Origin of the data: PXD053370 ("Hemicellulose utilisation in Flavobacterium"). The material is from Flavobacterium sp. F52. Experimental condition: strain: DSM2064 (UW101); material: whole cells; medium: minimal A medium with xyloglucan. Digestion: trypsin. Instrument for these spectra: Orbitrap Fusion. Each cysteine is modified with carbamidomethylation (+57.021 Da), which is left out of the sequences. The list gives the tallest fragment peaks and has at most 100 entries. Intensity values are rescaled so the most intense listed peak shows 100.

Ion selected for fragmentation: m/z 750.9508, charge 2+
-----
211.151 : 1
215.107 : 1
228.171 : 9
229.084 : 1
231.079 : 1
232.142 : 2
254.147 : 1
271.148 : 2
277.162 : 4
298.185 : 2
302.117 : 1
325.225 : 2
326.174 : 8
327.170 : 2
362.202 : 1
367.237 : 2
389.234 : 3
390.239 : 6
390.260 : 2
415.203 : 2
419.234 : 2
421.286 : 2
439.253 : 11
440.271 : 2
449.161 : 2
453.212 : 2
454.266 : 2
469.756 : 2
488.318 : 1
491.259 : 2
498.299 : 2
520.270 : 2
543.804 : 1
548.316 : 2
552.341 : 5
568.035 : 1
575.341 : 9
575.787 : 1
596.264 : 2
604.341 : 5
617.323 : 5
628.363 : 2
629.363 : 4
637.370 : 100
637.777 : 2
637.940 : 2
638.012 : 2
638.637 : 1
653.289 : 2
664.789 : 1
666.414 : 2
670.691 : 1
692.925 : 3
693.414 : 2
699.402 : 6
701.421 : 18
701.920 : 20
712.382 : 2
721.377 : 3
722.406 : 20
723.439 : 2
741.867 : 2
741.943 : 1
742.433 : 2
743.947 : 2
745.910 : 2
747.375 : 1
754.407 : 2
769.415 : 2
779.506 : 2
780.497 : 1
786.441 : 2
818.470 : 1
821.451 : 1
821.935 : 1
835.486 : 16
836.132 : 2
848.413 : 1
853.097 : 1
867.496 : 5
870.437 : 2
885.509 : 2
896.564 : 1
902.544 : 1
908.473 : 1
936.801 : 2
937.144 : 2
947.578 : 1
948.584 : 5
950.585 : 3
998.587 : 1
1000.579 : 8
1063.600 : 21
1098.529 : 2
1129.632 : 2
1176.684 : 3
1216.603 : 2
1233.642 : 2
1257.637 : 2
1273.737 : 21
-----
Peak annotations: 389.234 y3 +LEK; 575.341 y5 +SV; 722.406 y6 +F; 835.486 y7 +I; 948.584 y8 +L; 1063.600 y9 +D; 1176.684 y10 +I; 1273.737 y11 +P; 637.370 y11²⁺; 701.421 y12²⁺ +K; 228.171 b2 +VK; 325.225 b3 +P; 666.414 b6 +IDL; 779.506 b7 +I; 390.260 b7²⁺; 818.470 y7-NH3; 628.363 y11-H2O²⁺; 421.286 b4-NH3; 498.299 b9-H2O²⁺; 548.316 b10-NH3²⁺; 741.943 prec-H2O²⁺; 742.433 prec-NH3²⁺; 439.253 internal PIDL; 454.266 internal KPID; 552.341 internal PIDLI; 699.402 internal PIDLIF; 701.920 y12²⁺+i
Matches: {"VKPIDLIFSVLEK": 0.99}
Modified residues: none | Calculated monoisotopic mass: 1499.8963 Da | Backbone bonds with an ion: 9 of 12 | Neutral mass: 1499.887 Da | Order not fixed by the main ion series: S9-V10, L11-K13